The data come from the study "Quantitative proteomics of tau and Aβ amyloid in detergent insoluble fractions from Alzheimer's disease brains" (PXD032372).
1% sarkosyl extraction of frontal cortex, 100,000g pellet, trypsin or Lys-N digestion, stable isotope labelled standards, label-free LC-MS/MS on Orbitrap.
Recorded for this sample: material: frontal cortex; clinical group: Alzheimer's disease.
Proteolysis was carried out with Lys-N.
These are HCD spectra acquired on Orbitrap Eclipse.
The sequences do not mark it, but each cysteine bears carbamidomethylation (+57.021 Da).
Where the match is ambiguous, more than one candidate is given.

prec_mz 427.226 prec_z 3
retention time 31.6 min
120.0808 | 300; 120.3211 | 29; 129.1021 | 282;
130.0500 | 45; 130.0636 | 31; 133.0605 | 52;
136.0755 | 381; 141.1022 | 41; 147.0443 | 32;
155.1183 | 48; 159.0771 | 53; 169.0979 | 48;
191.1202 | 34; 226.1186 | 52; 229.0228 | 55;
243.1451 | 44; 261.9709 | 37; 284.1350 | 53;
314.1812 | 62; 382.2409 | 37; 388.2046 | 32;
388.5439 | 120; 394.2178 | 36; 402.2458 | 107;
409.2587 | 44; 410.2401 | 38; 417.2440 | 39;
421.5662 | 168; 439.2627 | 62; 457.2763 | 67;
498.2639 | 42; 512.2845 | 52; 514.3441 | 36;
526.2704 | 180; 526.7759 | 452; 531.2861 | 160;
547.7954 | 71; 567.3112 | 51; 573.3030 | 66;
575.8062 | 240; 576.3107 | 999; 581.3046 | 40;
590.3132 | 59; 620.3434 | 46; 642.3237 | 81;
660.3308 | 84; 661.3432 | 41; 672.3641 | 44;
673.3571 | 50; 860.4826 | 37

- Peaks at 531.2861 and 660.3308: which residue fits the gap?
  The two peaks differ by 129.0447; this matches glutamate (E), residue mass 129.0426.

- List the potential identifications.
  - KNITYEELRN (99%)

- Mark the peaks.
  y1 at 133.06, imm Y at 136.08, b2-17 at 226.12, b2 at 243.15, y3 at 402.25, b4-18 at 439.26, b4 at 457.28, y4 at 531.29, b5 at 620.34, y5-18 at 642.32, y5 at 660.33

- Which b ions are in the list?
  b2, b4 and b5.